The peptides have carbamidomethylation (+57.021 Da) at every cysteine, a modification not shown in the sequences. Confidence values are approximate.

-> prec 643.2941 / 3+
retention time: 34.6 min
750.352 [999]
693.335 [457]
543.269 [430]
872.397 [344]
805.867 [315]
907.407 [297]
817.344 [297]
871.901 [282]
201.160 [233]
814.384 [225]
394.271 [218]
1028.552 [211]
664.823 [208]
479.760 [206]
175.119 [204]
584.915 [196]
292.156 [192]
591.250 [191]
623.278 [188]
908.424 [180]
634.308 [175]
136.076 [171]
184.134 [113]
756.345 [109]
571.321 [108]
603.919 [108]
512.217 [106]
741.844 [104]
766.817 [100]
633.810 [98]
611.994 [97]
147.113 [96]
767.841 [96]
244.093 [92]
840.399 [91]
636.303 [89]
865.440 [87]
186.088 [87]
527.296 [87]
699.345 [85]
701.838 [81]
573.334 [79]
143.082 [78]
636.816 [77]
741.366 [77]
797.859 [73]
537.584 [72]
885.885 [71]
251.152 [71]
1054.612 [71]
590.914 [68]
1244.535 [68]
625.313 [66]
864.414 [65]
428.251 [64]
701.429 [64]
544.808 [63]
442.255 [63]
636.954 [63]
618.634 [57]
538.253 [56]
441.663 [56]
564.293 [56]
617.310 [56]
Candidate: (carb)-AADQNGGGGRHNWGQGFR [0.99]
Modified residues: carbamylation on the N-terminus | Elemental formula: C79H114N32O26 | Backbone bonds with an ion: 10 of 17 | Source protein: Derlin-1 (DERL1, Q9BUN8) | Protein's organism: Homo sapiens
Peaks accounted for: [(750.352, "y14(2+)"), (693.335, "y13(2+)"), (872.397, "y16(2+)+i"), (805.867, "y15-NH3(2+)"), (907.407, "y17(2+)"), (871.901, "y16(2+)"), (814.384, "y15(2+)"), (664.823, "y12(2+)"), (175.119, "y1"), (741.844, "y14-NH3(2+)"), (766.817, "b15-NH3(2+)"), (636.303, "y11(2+)"), (186.088, "b2"), (864.414, "y7"), (564.293, "y5")]

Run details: The biological source of the sample is Homo sapiens. The peptides come from proteins digested with trypsin. Fragmentation by HCD.